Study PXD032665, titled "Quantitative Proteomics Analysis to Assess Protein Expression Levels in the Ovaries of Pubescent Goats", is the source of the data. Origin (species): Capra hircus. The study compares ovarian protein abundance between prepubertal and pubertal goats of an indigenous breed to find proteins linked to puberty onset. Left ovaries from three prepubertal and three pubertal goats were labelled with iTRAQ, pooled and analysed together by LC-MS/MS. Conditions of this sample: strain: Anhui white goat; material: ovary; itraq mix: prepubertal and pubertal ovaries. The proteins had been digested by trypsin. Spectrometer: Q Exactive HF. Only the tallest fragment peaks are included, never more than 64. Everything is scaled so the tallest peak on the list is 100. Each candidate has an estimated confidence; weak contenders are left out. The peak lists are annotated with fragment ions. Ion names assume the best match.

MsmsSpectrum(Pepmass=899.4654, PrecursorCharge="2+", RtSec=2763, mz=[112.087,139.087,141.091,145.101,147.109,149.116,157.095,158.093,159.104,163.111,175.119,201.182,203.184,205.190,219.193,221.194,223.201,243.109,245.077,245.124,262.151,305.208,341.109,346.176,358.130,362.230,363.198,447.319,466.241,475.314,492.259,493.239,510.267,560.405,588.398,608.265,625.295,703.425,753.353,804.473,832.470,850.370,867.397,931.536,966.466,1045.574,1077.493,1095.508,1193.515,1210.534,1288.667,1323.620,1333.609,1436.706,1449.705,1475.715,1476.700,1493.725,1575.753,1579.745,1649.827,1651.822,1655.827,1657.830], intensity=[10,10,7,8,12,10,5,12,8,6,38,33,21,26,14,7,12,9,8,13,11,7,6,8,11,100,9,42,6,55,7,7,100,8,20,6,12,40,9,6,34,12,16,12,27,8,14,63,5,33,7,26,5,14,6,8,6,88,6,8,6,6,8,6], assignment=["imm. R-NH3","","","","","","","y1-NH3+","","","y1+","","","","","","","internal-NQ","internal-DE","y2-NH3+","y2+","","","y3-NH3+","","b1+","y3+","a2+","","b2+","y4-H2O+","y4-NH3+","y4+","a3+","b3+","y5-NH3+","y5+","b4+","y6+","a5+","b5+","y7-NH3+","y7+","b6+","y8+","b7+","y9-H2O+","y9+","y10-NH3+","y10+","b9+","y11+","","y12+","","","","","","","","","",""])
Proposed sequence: [+304.2054]-GLIDEVNQDFTSR (near certain, 99%)
PTMs: an iTRAQ 8-plex tag on the N-terminus
Formula: C70[13C]7H124N21[15N]O27
Calculated mass: 1796.9211 Da
Precursor mass error: -2.7 ppm
Matched intensity: 69%